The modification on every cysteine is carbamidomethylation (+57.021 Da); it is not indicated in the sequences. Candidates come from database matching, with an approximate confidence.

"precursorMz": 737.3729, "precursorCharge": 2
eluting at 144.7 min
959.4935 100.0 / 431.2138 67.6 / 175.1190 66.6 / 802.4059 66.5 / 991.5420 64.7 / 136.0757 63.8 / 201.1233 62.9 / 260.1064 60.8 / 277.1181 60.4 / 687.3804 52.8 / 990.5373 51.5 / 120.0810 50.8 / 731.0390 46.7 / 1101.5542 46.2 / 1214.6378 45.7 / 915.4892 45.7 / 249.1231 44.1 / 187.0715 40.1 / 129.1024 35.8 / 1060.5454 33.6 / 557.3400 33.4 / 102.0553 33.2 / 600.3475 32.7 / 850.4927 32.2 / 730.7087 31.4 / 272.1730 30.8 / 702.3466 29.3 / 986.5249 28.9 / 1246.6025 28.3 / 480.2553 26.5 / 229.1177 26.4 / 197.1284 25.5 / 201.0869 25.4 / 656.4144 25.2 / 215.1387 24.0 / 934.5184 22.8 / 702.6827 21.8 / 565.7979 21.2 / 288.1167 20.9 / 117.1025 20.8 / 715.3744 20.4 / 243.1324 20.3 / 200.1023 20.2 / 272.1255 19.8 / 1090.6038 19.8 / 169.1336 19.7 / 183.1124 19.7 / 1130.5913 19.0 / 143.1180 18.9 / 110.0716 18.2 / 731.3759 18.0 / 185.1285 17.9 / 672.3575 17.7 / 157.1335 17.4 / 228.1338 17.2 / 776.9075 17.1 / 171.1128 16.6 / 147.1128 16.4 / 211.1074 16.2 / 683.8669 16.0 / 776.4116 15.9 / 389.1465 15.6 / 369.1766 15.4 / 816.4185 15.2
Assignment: VCLDAVESP[Oxidation]AAIGR - 70%; other - 30%
Observed mass: 1472.731 Da
Assignments:
959.4935 100.0 ? / 431.2138 67.6 ? / 175.1190 66.6 y_1 / 802.4059 66.5 ? / 991.5420 64.7 ? / 136.0757 63.8 ? / 201.1233 62.9 ? / 260.1064 60.8 b_2 / 277.1181 60.4 ? / 687.3804 52.8 y_7 / 990.5373 51.5 ? / 120.0810 50.8 ? / 731.0390 46.7 ? / 1101.5542 46.2 y_11 / 1214.6378 45.7 y_12 / 915.4892 45.7 y_9 / 249.1231 44.1 ? / 187.0715 40.1 ? / 129.1024 35.8 ? / 1060.5454 33.6 ? / 557.3400 33.4 ? / 102.0553 33.2 imm(E) / 600.3475 32.7 y_6 / 850.4927 32.2 ? / 730.7087 31.4 ? / 272.1730 30.8 ? / 702.3466 29.3 ? / 986.5249 28.9 y_10 / 1246.6025 28.3 ? / 480.2553 26.5 ? / 229.1177 26.4 ? / 197.1284 25.5 ? / 201.0869 25.4 ? / 656.4144 25.2 ? / 215.1387 24.0 ? / 934.5184 22.8 ? / 702.6827 21.8 ? / 565.7979 21.2 ? / 288.1167 20.9 ? / 117.1025 20.8 ? / 715.3744 20.4 ? / 243.1324 20.3 ? / 200.1023 20.2 ? / 272.1255 19.8 ? / 1090.6038 19.8 ? / 169.1336 19.7 ? / 183.1124 19.7 ? / 1130.5913 19.0 ? / 143.1180 18.9 ? / 110.0716 18.2 ? / 731.3759 18.0 ? / 185.1285 17.9 ? / 672.3575 17.7 ? / 157.1335 17.4 ? / 228.1338 17.2 ? / 776.9075 17.1 ? / 171.1128 16.6 ? / 147.1128 16.4 ? / 211.1074 16.2 ? / 683.8669 16.0 ? / 776.4116 15.9 ? / 389.1465 15.6 ? / 369.1766 15.4 ? / 816.4185 15.2 y_8

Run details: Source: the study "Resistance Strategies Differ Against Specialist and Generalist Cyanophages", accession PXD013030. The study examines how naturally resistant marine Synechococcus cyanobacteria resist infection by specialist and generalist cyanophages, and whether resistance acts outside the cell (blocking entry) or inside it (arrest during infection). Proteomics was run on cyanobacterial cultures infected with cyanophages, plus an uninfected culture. Digested with trypsin. Precursors were fragmented using HCD; instrument: Q Exactive.